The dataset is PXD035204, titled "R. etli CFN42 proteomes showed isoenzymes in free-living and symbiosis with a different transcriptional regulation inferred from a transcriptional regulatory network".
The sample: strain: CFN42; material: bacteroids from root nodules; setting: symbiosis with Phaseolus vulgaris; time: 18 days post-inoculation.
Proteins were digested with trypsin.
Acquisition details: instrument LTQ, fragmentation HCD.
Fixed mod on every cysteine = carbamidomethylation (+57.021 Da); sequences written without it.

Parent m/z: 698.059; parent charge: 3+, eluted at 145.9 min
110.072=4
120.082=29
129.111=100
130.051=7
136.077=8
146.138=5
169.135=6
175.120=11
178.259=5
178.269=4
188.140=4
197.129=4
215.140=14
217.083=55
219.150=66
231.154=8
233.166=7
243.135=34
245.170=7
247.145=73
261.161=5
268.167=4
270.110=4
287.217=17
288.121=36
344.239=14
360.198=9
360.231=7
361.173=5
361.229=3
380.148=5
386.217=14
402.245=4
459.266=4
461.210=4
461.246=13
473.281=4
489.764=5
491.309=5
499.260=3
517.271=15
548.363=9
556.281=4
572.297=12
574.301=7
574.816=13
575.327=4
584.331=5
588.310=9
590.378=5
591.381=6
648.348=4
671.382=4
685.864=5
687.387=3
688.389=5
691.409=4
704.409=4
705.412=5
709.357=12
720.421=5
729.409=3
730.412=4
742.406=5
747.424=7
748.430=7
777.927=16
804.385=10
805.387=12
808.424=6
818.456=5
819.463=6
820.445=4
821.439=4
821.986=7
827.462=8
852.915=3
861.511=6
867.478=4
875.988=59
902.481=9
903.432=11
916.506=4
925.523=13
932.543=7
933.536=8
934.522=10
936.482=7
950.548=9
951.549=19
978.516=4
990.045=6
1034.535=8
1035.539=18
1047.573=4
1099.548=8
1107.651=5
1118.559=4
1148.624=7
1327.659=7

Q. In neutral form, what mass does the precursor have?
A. 2091.155 Da, the result of (m/z minus 1.00728) times 3.

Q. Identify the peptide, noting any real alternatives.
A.
* IEVPVAIVLGEHDEFIRR, confident

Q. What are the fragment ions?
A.
110.072  H immonium
120.082  F immonium
175.120  y1
215.140  a2
243.135  b2
268.167  internal-PVA
584.331  y15^3
591.381  y4
685.864  y11^2
720.421  y5
742.406  y12^2
777.927  y13^2
818.456  y14-H2O^2
827.462  y14^2
867.478  y15-NH3^2
875.988  y15^2
925.523  y16^2
990.045  y17^2